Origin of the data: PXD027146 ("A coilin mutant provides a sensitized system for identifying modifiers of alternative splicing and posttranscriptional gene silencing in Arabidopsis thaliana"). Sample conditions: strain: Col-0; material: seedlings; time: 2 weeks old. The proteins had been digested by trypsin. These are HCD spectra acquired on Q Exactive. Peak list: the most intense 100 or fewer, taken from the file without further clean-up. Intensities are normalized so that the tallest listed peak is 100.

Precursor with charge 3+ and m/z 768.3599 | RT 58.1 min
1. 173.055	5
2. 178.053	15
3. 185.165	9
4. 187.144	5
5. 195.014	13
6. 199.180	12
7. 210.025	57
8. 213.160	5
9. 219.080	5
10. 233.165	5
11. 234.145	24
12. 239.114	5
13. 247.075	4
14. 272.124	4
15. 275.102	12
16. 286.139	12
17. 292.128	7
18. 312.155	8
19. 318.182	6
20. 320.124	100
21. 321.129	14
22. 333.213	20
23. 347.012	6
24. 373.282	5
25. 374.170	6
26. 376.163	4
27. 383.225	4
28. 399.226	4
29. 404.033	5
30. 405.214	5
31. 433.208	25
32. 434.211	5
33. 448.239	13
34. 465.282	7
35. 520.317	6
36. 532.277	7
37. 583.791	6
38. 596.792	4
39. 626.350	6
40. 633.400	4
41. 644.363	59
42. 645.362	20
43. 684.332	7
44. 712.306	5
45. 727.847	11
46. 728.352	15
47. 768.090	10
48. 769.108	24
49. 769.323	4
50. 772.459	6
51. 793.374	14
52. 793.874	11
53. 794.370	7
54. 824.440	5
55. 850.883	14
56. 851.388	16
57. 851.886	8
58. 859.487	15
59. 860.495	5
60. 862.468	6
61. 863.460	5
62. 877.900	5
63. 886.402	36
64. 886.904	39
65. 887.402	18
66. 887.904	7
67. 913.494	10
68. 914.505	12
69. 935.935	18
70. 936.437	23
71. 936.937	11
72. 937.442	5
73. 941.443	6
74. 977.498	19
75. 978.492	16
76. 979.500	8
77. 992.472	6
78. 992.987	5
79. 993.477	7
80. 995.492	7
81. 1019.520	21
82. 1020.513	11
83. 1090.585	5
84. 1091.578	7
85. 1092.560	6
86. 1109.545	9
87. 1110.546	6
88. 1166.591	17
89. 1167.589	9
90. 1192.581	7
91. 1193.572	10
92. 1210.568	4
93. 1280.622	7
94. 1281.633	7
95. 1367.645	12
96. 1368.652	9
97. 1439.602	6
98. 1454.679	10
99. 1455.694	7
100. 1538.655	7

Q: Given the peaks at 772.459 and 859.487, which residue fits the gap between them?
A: Spacing 87.028 -> serine (S), residue mass 87.032.

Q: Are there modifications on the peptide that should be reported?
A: Yes, the peptide is modified: deamidation on N1 and carbamidomethylation on C13.

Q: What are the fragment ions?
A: b2 = 173.055; LV-CO internal = 185.165; LV internal = 213.160; MS internal = 219.080; y2 = 234.145; DM internal = 247.075; VAD internal = 286.139; a3 = 292.128; PVD internal = 312.155; GFL internal = 318.182; b3 = 320.124; b3 13C = 321.129; y3 = 333.213; C(+57.02)SK internal = 376.163; LVAD internal = 399.226; a4 = 405.214; b4 = 433.208; b4 13C = 434.211; y4 = 448.239; b5 = 532.277; y10++ = 583.791; y6-H2O = 626.350; y6 = 644.363; y6 13C = 645.362; y12++ = 684.332; y13++ = 727.847; y13++ 13C = 728.352; y7 = 772.459; y14++ = 793.374; y14++ 13C = 793.874; y14++ 13C2 = 794.370; y15++ = 850.883; y15++ 13C = 851.388; y15++ 13C2 = 851.886; y8 = 859.487; y8 13C = 860.495; y16-NH3++ = 877.900; y16++ = 886.402; y16++ 13C = 886.904; y16++ 13C2 = 887.402; y16++ 13C3 = 887.904; y17++ = 935.935; y17++ 13C = 936.437; y17++ 13C2 = 936.937; y17++ 13C3 = 937.442; y18++ = 992.472; y9 = 1019.520; y10 = 1166.591; y10 13C = 1167.589; y11 = 1280.622; y11 13C = 1281.633; y12 = 1367.645; y12 13C = 1368.652; y13 = 1454.679; y13 13C = 1455.694

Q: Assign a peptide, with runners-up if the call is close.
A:
  N(+0.98)GFLVADMSSNFC(+57.02)SKPVDVSK, 98%

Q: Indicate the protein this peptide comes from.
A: Phosphoserine aminotransferase 1, chloroplastic (PSAT1, Q96255), residues 235 to 255 (not unique: other genes encoding it, 1).

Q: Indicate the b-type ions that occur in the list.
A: b2, b3, b4 and b5.

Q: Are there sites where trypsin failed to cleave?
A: None present.

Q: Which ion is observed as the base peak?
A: m/z 320.124 is due to b3, that is, the first 3 residues (NGF), charge 1+.